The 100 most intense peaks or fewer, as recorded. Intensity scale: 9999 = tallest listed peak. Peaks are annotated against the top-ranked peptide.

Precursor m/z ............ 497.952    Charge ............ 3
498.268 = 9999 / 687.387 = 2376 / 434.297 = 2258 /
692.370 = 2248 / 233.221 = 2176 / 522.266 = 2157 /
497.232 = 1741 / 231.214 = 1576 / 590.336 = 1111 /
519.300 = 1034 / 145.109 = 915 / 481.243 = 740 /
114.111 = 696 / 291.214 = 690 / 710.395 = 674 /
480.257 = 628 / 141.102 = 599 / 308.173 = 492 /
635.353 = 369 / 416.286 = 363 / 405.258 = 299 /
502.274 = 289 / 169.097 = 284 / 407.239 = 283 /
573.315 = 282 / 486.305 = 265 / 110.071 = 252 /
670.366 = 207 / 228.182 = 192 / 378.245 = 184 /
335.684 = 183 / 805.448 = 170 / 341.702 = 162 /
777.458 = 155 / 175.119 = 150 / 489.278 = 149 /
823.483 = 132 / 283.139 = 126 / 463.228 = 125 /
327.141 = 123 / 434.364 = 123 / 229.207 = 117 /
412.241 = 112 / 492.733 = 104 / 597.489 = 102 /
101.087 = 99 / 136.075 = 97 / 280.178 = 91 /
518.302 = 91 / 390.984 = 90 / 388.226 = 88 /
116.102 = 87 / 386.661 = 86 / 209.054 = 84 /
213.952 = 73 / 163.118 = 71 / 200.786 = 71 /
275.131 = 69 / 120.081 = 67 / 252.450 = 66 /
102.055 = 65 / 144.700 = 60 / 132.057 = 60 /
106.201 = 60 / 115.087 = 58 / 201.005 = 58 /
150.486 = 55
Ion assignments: 291.214 (y1 +K(itraq4)) | 405.258 (y2 +N) | 519.300 (y3 +N) | 590.336 (y4 +A) | 687.387 (y5 +P) | 308.173 (b1 +(itraq4)-Y) | 407.239 (b2 +V) | 522.266 (b3 +D) | 635.353 (b4 +I) | 692.370 (b5 +G) | 805.448 (b6 +I) | 388.226 (y2-NH3) | 502.274 (y3-NH3) | 573.315 (y4-NH3) | 670.366 (y5-NH3) | 335.684 (y5-NH3^2) | 280.178 (a1) | 777.458 (a6) | 141.102 (PA-CO internal) | 169.097 (PA internal) | 283.139 (PAN internal) | 136.075 (immonium Y) | 145.109 (intact tag) | 114.111 (tag reporter) | 116.102 (tag reporter)
Potential peptides: {"(itraq4)-YVDIGIPANNK(itraq4)": "high, 99%"}
Mods: an iTRAQ 4-plex tag on the N-terminus and an iTRAQ 4-plex tag on K11
Monoisotopic mass: 1490.8337 Da
Bond coverage: 10 of 10
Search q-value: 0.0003
Residues whose order the peaks leave open: none

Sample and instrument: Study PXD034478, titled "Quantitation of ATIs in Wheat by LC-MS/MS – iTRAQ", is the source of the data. The study covers Triticum aestivum and Triticum turgidum subsp. durum. Amylase/trypsin inhibitors (ATIs) were silenced in common wheat (Bobwhite, by RNAi) and durum wheat (Svevo, by CRISPR-Cas9 editing), and controls and silenced lines were compared by several LC-MS/MS quantitation approaches. In this iTRAQ dataset each durum or common wheat repetition combined the control cultivar (two channels) and one silenced line (two channels) in a 4-plex, fractionated into 12 high-pH fractions. The proteins had been digested by trypsin. The spectra were recorded on Q Exactive HF.